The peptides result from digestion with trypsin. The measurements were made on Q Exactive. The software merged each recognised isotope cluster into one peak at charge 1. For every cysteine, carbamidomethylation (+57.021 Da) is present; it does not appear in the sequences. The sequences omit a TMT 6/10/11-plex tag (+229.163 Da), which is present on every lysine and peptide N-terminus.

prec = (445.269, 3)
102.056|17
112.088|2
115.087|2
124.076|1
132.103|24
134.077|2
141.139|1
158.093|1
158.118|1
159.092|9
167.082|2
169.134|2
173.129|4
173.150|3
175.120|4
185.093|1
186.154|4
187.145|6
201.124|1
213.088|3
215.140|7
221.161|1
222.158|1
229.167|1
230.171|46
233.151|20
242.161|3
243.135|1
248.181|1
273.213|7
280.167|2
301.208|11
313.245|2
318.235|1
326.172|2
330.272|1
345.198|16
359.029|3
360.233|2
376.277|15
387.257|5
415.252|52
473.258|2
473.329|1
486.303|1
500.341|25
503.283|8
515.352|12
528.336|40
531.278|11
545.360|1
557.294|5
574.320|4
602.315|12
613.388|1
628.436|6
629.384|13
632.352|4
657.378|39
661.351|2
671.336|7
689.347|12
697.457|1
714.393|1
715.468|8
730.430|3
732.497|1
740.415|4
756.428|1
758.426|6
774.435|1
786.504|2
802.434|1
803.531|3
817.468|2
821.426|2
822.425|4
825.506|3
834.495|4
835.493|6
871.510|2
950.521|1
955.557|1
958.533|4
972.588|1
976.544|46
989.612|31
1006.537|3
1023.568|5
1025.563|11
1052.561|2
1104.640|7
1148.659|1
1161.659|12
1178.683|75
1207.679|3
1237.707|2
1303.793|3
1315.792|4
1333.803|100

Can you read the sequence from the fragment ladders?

The precursor m/z of 445.269 at charge 3+ translates to a neutral mass of 1332.785 Da.

y fragments, read from the C-terminus, starting with one water and one proton (19.018):
y1 376.277: +357.259 = K(+229.16)
y(n) 732.497: +356.220 = residues not identified by this step
y(n) 803.531: +71.034 = A
y(n) 989.612: +186.081 = W
Spacing between the final y ion and MH+: 344.18 = D with the terminal +229.16

b series, read from the N-terminus, beginning at a proton (1.007):
b1 345.198: +344.191 = D with the terminal +229.16
b2 531.278: +186.080 = W
b3 602.315: +71.037 = A
b4 689.347: +87.032 = S
b5 802.434: +113.087 = L/I
b6 958.533: +156.099 = R
From the final b ion to the whole peptide (MH+ minus water): 357.25 = K(+229.16)

The matching sequence is DWASLRK, which has a calculated mass of 1332.792 Da. Caveat: nothing in these steps tells L from I.

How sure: 0.90
Labelled peaks: imm. R-NH3 112.088, imm. W 159.092, tag ion 230.171, b1 345.198, y1 376.277, y6-H2O²⁺ 486.303, a2 503.283, y2-NH3 515.352, b2 531.278, a3 574.320, b3 602.315, y3-NH3 628.436, a4 661.351, b4-H2O 671.336, b4 689.347, y4-NH3 715.468, y4 732.497, a5 774.435, y5-NH3 786.504, b5 802.434, y5 803.531, b6 958.533, y6-NH3 972.588, y6 989.612, prec 1333.803